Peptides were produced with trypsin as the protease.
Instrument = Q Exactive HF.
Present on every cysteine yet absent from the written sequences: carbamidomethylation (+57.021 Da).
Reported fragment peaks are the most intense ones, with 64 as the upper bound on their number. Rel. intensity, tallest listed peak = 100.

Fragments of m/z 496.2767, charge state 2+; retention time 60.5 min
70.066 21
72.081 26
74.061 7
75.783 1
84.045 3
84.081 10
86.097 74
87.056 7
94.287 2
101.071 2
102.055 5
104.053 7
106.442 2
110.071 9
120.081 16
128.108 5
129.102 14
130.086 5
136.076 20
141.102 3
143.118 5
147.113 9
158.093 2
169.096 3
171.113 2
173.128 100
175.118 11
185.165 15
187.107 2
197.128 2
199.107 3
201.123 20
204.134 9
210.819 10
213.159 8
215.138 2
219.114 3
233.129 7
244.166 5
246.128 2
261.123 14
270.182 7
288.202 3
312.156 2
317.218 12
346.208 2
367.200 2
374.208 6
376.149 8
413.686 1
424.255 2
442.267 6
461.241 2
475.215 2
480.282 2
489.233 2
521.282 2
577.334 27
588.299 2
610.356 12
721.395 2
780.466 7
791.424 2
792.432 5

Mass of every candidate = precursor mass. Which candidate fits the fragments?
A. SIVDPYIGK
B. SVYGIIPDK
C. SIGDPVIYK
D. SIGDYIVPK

Chosen: A (SIVDPYIGK).

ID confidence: 99%
Peaks accounted for: y1 at 147.11 | y2 at 204.13 | y3 at 317.22 | y4 at 480.28 | y5 at 577.33 | y7 at 791.42 | b2 at 201.12 | y1-H2O at 129.10 | y1-NH3 at 130.09 | y2-NH3 at 187.11 | a2 at 173.13 | IG-CO internal at 143.12 | IG internal at 171.11 | IV-CO internal at 185.17 | IV internal at 213.16 | PY-CO internal at 233.13 | PY internal at 261.12 | VDP internal at 312.16 | PYI internal at 374.21 | DPY internal at 376.15 | VDPY internal at 475.22 | DPYI internal at 489.23 | P immonium at 70.07 | V immonium at 72.08 | K-NH3 immonium at 84.08 | L/I immonium at 86.10 | Y immonium at 136.08